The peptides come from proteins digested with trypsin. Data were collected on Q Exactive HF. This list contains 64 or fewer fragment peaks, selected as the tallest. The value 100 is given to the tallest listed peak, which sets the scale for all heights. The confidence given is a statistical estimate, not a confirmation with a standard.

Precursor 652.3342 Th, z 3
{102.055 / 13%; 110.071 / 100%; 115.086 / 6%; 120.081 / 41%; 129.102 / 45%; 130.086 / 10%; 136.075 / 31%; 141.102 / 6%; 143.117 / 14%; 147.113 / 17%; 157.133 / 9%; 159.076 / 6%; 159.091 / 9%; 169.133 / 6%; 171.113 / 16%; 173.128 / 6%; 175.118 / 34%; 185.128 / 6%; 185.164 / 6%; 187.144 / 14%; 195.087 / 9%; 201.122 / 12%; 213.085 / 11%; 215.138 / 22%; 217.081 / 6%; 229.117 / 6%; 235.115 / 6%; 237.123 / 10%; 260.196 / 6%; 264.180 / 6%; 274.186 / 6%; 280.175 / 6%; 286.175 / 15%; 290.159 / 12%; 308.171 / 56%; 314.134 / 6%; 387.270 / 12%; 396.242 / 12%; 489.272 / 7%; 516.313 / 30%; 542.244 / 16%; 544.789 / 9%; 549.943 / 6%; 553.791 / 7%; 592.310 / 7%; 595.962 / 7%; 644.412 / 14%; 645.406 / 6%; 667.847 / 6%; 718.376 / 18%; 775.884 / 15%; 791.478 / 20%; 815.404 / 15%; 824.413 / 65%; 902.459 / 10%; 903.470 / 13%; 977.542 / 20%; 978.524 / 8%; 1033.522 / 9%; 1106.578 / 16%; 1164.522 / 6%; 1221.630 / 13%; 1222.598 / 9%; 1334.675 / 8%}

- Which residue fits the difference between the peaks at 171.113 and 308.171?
  With a residue mass of 137.059, histidine (H) matches the gap of 137.058.

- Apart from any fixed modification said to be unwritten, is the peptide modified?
  Yes (deamidation on N8 and deamidation on Q9).

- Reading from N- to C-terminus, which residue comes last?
  Arginine [R].

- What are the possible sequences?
  * LGHPDTLN[+0.9840]Q[+0.9840]GEFKELVR | 98%

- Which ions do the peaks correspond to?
  y1 = 175.118, y2 = 274.186, y3 = 387.270, y4 = 516.313, y5 = 644.412, y6 = 791.478, y6++ = 396.242, y8 = 977.542, y8++ = 489.272, y9 = 1106.578, y9++ = 553.791, y10 = 1221.630, y11 = 1334.675, y11++ = 667.847, y12++ = 718.376, y13++ = 775.884, y14++ = 824.413, y14+++ = 549.943, b2 = 171.113, b3 = 308.171, b11 = 1164.522, y9-H2O++ = 544.789, y14-H2O++ = 815.404, b3-H2O = 290.159, a2 = 143.117, a3 = 280.175, int. TL-CO = 187.144, int. GH = 195.087, int. LN[+0.9840]-CO = 201.122, int. PD = 213.085, int. TL = 215.138, int. DT = 217.081, int. LN[+0.9840] = 229.117, int. PDT = 314.134, int. PDTLN[+0.9840] = 542.244, imm E = 102.055, imm H = 110.071, imm F = 120.081